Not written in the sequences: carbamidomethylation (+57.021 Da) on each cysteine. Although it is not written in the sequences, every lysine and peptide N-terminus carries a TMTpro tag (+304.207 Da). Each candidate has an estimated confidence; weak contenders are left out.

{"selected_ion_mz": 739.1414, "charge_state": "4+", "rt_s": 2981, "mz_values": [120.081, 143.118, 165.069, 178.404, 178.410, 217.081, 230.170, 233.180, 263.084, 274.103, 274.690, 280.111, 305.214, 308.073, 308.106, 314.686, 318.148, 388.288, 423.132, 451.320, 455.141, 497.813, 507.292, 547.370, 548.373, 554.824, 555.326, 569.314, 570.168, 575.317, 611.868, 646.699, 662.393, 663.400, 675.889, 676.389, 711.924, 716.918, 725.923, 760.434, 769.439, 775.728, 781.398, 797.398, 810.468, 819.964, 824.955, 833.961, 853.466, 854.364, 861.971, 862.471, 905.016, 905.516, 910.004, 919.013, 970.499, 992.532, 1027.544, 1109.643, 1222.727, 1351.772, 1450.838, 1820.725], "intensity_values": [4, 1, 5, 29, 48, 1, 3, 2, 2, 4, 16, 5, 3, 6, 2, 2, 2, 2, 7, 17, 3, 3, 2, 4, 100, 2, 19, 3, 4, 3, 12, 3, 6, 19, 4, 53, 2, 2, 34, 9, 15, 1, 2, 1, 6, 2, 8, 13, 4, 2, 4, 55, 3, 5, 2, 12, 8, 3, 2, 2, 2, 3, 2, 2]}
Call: KAGEDLEVSEGLM[Oxidation]CFDPK (99%)
Modified residues: oxidation on M13
Elemental formula: C110[13C]21H212N24[15N]6O41S2
Bond coverage: 14 of 17
Protein: Activating signal cointegrator 1 complex subunit 3 (ASCC3, Q8N3C0)
Protein's organism: Homo sapiens
Neutral mass: 2952.536 Da
Order taken from the database: K1-E4
Assignments: 120.081 [immonium F], 217.081 [int. SE], 274.103 [int. SEG], 274.690 [y2++], 280.111 [int. CF-CO], 305.214 [intact tag], 308.073 [int. M[Oxidation]C], 308.106 [int. CF], 318.148 [int. GLM[Oxidation]], 423.132 [int. CFD], 451.320 [y1], 455.141 [int. M[Oxidation]CF], 497.813 [b4++], 548.373 [y2], 555.326 [b5++], 570.168 [int. M[Oxidation]CFD], 611.868 [b6++], 663.400 [y3], 676.389 [b7++], 716.918 [b8-H2O++], 725.923 [b8++], 760.434 [b9-H2O++], 769.439 [b9++], 810.468 [y4], 824.955 [b10-H2O++], 833.961 [b10++], 853.466 [b11-H2O++], 862.471 [b11++], 910.004 [b12-H2O++], 919.013 [b12++], 970.499 [y5], 992.532 [b13++], 1109.643 [b5], 1222.727 [b6], 1351.772 [b7], 1450.838 [b8]

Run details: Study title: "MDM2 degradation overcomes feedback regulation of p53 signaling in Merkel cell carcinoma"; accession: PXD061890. The origin of the sample is Homo sapiens. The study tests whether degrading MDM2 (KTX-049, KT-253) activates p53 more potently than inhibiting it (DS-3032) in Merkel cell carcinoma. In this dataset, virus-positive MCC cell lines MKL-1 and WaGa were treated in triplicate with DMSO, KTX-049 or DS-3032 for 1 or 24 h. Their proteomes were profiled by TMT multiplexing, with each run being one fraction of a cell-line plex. The proteins had been digested by trypsin. Recorded with HCD fragmentation (instrument: Orbitrap Fusion Lumos).